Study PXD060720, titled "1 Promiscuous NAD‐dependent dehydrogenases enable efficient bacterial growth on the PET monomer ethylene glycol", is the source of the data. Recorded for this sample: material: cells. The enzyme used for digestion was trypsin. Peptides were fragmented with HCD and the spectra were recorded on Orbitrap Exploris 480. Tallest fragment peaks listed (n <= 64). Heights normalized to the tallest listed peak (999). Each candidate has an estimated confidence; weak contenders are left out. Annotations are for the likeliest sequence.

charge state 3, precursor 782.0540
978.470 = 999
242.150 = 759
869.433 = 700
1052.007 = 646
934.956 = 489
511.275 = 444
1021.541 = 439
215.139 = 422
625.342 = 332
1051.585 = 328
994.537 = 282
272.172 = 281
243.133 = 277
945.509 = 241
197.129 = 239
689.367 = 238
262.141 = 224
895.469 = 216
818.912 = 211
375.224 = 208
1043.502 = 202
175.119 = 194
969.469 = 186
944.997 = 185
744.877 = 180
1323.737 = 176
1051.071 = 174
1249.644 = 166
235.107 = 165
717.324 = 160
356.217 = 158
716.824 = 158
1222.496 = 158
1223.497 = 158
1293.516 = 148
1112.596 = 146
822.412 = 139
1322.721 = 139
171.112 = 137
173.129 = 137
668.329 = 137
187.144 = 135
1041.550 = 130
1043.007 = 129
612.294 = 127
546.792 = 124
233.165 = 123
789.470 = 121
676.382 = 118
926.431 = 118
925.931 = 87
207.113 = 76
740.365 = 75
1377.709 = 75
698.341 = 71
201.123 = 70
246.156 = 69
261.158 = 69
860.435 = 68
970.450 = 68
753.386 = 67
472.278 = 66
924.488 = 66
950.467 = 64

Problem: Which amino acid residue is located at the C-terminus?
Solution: K = lysine.

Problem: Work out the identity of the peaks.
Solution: y(2) (262.141); y(3) (375.224); y(6) (676.382); y(7) (789.470); y(9) (1041.550); y(10) (1112.596); y(11) (1249.644); y(11)++ (625.342); y(13) (1377.709); y(13)++ (689.367); y(14)++ (753.386); y(15)++ (818.912); y(16)++ (869.433); y(17)++ (934.956); y(18)++ (978.470); y(19)++ (1052.007); b(3) (242.150); y(14)-NH3++ (744.877); y(16)-H2O++ (860.435); y(17)-NH3++ (926.431); y(18)-H2O++ (969.469); y(19)-H2O++ (1043.007); y(19)-NH3++ (1043.502); int. IS-CO (173.129); int. TI-CO (187.144); int. TI-H2O (197.129); int. IS (201.123); int. FS-CO (207.113); int. TI (215.139); int. IF-CO (233.165); int. FS (235.107); int. IF (261.158)

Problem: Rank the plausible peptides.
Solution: GAIFSMTMQGAHAHDISTILDK
Assignment confidence: 99%